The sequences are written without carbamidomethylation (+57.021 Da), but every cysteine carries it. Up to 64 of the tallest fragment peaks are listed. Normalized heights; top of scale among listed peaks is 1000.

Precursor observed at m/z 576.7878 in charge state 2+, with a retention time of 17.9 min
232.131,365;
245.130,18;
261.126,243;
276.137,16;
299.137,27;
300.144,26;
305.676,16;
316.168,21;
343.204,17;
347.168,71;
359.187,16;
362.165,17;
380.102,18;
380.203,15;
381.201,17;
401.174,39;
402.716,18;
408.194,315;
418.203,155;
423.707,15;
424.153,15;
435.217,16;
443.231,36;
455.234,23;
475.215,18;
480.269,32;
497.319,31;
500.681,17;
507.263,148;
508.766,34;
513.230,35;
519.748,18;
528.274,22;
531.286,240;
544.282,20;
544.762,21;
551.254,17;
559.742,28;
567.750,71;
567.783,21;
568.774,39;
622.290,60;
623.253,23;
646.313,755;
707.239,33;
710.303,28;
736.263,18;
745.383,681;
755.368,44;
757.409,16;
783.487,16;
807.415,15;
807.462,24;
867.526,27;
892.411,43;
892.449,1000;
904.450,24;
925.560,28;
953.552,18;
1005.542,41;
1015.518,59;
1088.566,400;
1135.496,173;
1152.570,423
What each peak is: 261.126 [b2] | 347.168 [y3] | 380.203 [a3] | 401.174 [y4-NH3] | 408.194 [b3] | 418.203 [y4] | 507.263 [b4] | 531.286 [y5] | 567.783 [precursor-H2O++] | 622.290 [b5] | 646.313 [y6] | 745.383 [y7] | 892.449 [y8] | 1005.542 [y9] | 1152.570 [precursor]
Top hit: M[Oxidation]IFVDLADGR (99%)
PTMs: oxidation on M1 | Molecular formula: C50H81N13O16S | Precursor mass error: -3.0 ppm | Bonds covered: 7 of 9 | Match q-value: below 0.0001 | From protein: Phosphoglucomutase/phosphomannomutase alpha/beta/alpha domain I (Amuc_0155, B2ULV5) | Residues: 589-598

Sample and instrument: The sample under study is from Akkermansia muciniphila ATCC BAA-835. The study asks how glycans shape growth and protein expression of Akkermansia muciniphila, Bifidobacterium breve and Bifidobacterium longum in monoculture and pairwise co-culture. Cultures were grown anaerobically for 24 h in BHI base medium alone or with glucose + N-acetylglucosamine, mucin or arabinoxylan, with three biological replicates each, and analysed by label-free proteomics. The sample: strain: ATCC BAA-835; treatment: monoculture; medium: BHI base medium; material: cell pellet; time: 24 h. Protease used: trypsin. For these measurements the instrument was timsTOF Pro.